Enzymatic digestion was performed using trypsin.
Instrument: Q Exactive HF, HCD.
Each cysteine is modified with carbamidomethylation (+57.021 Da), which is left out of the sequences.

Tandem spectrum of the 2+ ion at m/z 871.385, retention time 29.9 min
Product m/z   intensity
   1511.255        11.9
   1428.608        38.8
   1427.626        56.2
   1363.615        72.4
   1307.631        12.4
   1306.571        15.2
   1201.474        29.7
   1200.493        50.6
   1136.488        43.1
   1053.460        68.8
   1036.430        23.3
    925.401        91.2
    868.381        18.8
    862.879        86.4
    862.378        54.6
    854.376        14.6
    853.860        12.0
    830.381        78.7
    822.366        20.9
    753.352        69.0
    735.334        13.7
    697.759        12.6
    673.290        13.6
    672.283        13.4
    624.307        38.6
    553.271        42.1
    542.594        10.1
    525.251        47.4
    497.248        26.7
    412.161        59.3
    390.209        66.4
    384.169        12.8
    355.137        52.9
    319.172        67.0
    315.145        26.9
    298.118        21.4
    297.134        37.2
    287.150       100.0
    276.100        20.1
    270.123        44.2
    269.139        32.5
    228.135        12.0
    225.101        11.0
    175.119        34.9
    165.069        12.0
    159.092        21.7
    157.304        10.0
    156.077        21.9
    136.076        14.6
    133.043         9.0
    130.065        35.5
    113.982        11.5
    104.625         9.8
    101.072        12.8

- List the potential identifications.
  QWGGLM(ox)QGDEAYAGSR - 99%

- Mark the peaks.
  a1: 101.072
Imm-Y: 136.076
Imm-W: 159.092
y1: 175.119
int(GGL): 228.135
int(M(ox)Q): 276.100
a2: 287.150
b2-H2O: 297.134
b2-NH3: 298.118
b2: 315.145
y3: 319.172
b3-NH3: 355.137
y4: 390.209
b4-NH3: 412.161
y5: 553.271
y6: 624.307
b6-NH3: 672.283
y7: 753.352
precursor-H2O++: 862.378
precursor-H2O++ 13C: 862.879
y8: 868.381
y9: 925.401
y10-NH3: 1036.430
y10: 1053.460
y11-CH4SO: 1136.488
y11: 1200.493
y14-CH4SO: 1363.615
y14: 1427.626